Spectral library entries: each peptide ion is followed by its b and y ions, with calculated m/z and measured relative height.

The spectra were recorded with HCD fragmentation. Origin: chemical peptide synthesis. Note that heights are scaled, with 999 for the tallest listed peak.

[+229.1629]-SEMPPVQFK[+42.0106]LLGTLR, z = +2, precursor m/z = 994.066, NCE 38
175.119 170 y1+
288.203 30 y2+
317.202 200 b1+
446.245 999 b2+
559.356 50 y5+
577.285 500 b3+
672.440 40 y6+
674.338 80 b4+
705.927 60 y12++
842.546 30 y7+
870.459 50 b6+
989.614 40 y8+
998.518 50 b7+
1117.673 30 y9+
1145.586 20 b8+
1216.741 10 y10+
1313.794 60 y11+
1410.847 120 y12+

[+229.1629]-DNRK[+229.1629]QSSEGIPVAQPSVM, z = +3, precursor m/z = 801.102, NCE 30
150.058 130 y1+
249.127 280 y2+
336.159 50 y3+
345.197 130 b1+
433.212 609 y4+
550.832 20 b5++
561.270 10 y5+
594.349 20 b6++
615.341 70 b3+
637.865 20 b7++
702.386 150 b8++
730.897 420 b9++
787.439 999 b10++
828.428 20 y8+
835.965 220 b11++
885.499 569 b12++
921.018 649 b13++
972.033 30 y16++
985.047 899 b14++
1029.054 10 y17++
1077.089 40 b16++
1573.870 40 b10+

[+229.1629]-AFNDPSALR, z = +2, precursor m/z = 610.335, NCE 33
175.119 80 y1+
301.207 40 b1+
448.276 20 b2+
543.325 999 y5+
562.319 30 b3+
677.346 809 b4+
861.430 10 b6+
919.463 10 y8+
932.468 30 b7+

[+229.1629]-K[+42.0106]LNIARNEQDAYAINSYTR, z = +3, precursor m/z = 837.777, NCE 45
175.119 649 y1+
276.167 150 y2+
314.205 80 b3++
370.747 110 b4++
400.276 999 b1+
439.230 90 y3+
484.316 70 b6++
513.360 350 b2+
526.262 110 y4+
605.859 100 b8++
627.403 999 b3+
640.305 80 y5+
669.888 90 b9++
727.402 889 b10++
740.487 340 b4+
753.389 60 y6+
762.920 220 b11++
811.524 220 b5+
824.426 110 y7+
844.452 170 b12++
879.970 50 b13++
987.489 40 y8+
1058.526 270 y9+

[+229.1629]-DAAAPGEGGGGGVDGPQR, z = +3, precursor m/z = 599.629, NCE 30
175.119 80 y1+
303.178 10 y2+
345.197 40 b1+
400.230 30 y3+
416.234 40 b2+
421.709 40 y9++
450.220 30 y10++
457.252 320 y4+
478.731 40 y11++
487.271 180 b3+
558.308 999 b4+
572.279 330 y5+
620.289 220 y14++
671.347 50 y6+
712.383 90 b6+
728.369 100 y7+
785.390 90 y8+
841.425 110 b7+
842.411 130 y9+
898.447 40 b8+
899.433 80 y10+
955.468 30 b9+
956.454 140 y11+
1126.533 20 b12+
1142.518 30 y13+

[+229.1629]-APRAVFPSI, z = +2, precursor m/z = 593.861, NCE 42
132.102 109 y1+
219.134 468 y2+
301.207 780 b1+
313.203 390 b4++
316.187 999 y3+
362.737 421 b5++
436.271 468 b6++
463.255 156 y4+
484.798 281 b7++
528.314 297 b8++
625.398 109 b4+
724.467 234 b5+
789.462 31 y7+
871.535 281 b6+
886.515 359 y8+
1055.620 47 b8+

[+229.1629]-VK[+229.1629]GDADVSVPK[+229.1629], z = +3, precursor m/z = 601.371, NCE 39
237.168 110 y2++
329.239 80 b1+
343.752 20 b2++
372.263 10 b3++
376.276 150 y1+
429.776 509 b4++
465.295 40 b5++
473.328 999 y2+
522.808 919 b6++
572.342 160 b7++
615.858 340 b8++
659.429 90 y4+
665.393 60 b9++
737.438 30 y10++
758.497 60 y5+
858.545 20 b4+
873.524 10 y6+
944.561 30 y7+
1044.609 40 b6+
1143.677 10 b7+
1230.709 20 b8+

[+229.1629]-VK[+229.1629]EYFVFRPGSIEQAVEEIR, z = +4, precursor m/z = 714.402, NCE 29
175.119 260 y1+
288.203 999 y2+
329.239 60 b1+
343.752 70 b2++
408.273 250 b3++
417.246 140 y3+
489.805 240 b4++
509.974 200 b8+++
546.288 110 y4+
563.339 130 b5++
590.343 50 b11+++
612.873 180 b6++
628.038 50 b12+++
645.357 90 y5+
671.052 230 b13+++
686.407 110 b7++
713.738 470 b14+++
716.394 120 y6+
737.417 480 b15+++
770.440 290 b16+++
813.454 559 b17+++
815.931 40 y14++
842.790 130 y19+++
844.452 220 y7+
856.469 959 b18+++
865.465 80 y15++
894.163 100 b19+++
938.999 150 y16++
973.495 140 y8+
1006.074 80 b13++
1020.531 130 y17++
1070.104 90 b14++
1085.052 100 y18++
1086.579 40 y9+
1105.622 160 b15++
1155.156 80 b16++
1219.678 80 b17++
1284.199 70 b18++
1327.685 170 y12+

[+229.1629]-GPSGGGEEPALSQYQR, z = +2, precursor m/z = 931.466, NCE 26
175.119 350 y1+
287.192 400 b1+
303.178 50 y2+
384.244 40 b2+
471.276 140 b3+
528.298 110 b4+
594.299 60 y4+
681.331 170 y5+
771.383 360 b7+
788.374 230 y15++
794.416 80 y6+
865.453 30 y7+
900.426 999 b8+
962.505 809 y8+
1068.516 150 b10+
1091.548 220 y9+
1181.600 220 b11+
1220.591 20 y10+
1268.632 90 b12+
1277.612 40 y11+
1334.634 60 y12+
1396.691 90 b13+
1478.687 30 y14+
1559.754 50 b14+
1687.812 90 b15+

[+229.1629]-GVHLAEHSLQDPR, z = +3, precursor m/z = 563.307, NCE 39
175.119 240 y1+
262.163 90 b3++
272.172 999 y2+
287.192 30 b1+
318.705 60 b4++
354.224 50 b5++
386.260 130 b2+
418.745 70 b6++
487.274 90 b7++
523.319 230 b3+
530.790 100 b8++
587.333 10 b9++
628.341 10 y5+
636.403 100 b4+
651.362 20 b10++
707.440 100 b5+
708.875 30 b11++
715.373 40 y6+
836.483 140 b6+
852.432 20 y7+

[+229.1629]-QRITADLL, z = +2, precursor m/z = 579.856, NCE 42
132.102 70 y1+
245.186 40 y2+
358.229 50 b1+
364.734 40 b4++
400.253 50 b5++
457.766 999 b6++
514.309 40 b7++
799.499 10 b5+
801.483 10 y7+
914.526 90 b6+

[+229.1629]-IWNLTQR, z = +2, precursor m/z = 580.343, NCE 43
175.119 959 y1+
303.178 150 y2+
343.254 819 b1+
404.225 140 y3+
517.309 100 y4+
529.334 360 b2+
631.352 160 y5+
643.377 999 b3+
756.461 240 b4+
817.432 390 y6+
857.508 70 b5+